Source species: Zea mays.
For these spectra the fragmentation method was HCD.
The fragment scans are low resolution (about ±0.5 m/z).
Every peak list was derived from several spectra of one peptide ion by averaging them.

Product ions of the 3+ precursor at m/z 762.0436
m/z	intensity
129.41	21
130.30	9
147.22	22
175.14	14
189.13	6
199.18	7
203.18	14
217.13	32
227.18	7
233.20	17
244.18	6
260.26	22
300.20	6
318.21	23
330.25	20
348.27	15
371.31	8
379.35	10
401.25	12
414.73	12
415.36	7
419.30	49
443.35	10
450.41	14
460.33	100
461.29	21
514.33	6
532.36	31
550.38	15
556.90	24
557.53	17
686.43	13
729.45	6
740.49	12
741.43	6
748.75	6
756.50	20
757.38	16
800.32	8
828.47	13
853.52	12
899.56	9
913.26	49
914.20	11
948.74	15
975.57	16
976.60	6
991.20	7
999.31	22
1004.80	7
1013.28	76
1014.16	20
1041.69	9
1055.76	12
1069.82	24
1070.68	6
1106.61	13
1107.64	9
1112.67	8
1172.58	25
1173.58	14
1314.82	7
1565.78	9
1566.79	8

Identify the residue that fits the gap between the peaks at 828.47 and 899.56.
It works out to 71.09, which fits alanine (A) (residue mass 71.04).

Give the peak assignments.
y(1) +K 147.22
y(2) +L 260.26
y(9) 1041.69
y(10) +A 1112.67
y(10)^2 556.90
y(12) +SD 1314.82
y(18)^2 913.26
b(2) +RS 244.18
b(4) +TD 460.33
b(6) +PE 686.43
b(7)^2 +A 379.35
b(8) +A 828.47
b(8)^2 414.73
b(9) +A 899.56
b(9)^2 450.41
b(12) +ASD 1172.58
b(15)^2 +APR 748.75
b(16)^3 +P 532.36
b(19)^2 +SSQ 948.74
b(20)^2 +E 1013.28
b(21)^2 +L 1069.82
y(3)-H2O 371.31
y(21)-H2O^2 1055.76
b(2)-NH3 227.18
b(4) iso1 461.29
b(12) iso1 1173.58

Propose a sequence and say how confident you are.
1. RSTDPEAAAASDAPRPSSQELK, secure, 99%

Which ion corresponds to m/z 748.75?
m/z 748.75, ion b(15)^2, the first 15 residues (RSTDPEAAAASDAPR), charge 2+.

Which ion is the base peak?
At m/z 460.33: b(4), corresponding to the first 4 residues (RSTD), charge 1+.

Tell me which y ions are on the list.
y1, y2, y9, y10, y12 and y18.